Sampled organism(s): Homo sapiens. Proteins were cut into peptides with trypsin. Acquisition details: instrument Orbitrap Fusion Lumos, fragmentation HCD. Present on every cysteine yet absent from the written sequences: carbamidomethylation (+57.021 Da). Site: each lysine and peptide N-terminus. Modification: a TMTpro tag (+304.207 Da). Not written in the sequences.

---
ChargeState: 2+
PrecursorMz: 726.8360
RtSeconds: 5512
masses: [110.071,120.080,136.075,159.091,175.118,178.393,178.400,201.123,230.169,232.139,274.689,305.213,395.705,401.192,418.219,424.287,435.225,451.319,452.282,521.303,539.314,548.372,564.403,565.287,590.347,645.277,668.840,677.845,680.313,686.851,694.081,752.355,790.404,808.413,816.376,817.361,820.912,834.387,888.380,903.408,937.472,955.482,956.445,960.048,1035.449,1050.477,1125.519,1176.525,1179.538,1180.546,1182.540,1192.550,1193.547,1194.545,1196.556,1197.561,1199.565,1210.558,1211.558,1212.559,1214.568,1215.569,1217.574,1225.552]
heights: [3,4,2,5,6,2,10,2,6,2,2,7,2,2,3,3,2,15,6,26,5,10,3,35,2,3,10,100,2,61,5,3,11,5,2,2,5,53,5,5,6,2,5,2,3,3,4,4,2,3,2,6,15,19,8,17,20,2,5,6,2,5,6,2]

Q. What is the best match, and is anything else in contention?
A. FS[+79.9663]PGDFWGR
Est. probability: 0.99

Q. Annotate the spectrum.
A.
120.080 imm(F)
159.091 imm(W)
175.118 y1
232.139 y2
305.213 intact tag
401.192 y3-NH3
418.219 y3
424.287 a1
452.282 b1
521.303 b2-H3PO4
565.287 y4
677.845 precursor-H3PO4(2+)
680.313 y5
790.404 b5-H3PO4
816.376 y7-H2O
817.361 y7-NH3
834.387 y7
888.380 b5
903.408 y8-H3PO4
937.472 b6-H3PO4
1035.449 b6

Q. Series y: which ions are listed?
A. y1, y2, y3, y4, y5 and y7.